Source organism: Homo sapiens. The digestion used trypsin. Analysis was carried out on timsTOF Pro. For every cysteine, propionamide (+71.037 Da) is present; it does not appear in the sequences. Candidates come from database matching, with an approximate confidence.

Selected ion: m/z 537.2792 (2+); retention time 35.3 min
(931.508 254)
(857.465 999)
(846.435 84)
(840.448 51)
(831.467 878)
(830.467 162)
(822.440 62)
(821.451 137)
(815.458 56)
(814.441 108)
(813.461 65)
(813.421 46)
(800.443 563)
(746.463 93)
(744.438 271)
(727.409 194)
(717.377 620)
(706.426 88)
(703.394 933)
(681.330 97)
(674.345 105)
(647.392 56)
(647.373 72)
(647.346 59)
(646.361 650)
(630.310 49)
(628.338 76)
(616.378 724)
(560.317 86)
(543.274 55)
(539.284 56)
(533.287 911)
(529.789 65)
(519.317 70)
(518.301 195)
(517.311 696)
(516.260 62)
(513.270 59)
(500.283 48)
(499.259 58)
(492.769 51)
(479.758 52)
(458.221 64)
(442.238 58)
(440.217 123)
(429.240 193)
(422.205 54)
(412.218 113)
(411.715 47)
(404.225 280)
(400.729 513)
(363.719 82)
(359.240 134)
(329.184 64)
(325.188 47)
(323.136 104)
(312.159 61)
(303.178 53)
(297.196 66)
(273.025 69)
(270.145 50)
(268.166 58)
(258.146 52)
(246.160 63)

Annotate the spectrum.
246.16 [y2 +AR]; 359.24 [y3 +L]; 533.29 [y4 +C]; 646.36 [y5 +L]; 703.39 [y6 +G]; 800.44 [y7 +P]; 400.73 [y7++]; 857.47 [y8 +G]; 429.24 [y8++]; 516.26 [y4-NH3]; 840.45 [y8-NH3]; 268.17 [internal PGL]; 325.19 [internal GPGL]

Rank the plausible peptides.
SEGPGLCLAR
Match probability: 99%

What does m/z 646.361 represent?
The signal at m/z 646.361 corresponds to y5, namely the last 5 residues (LCLAR), charge 1+.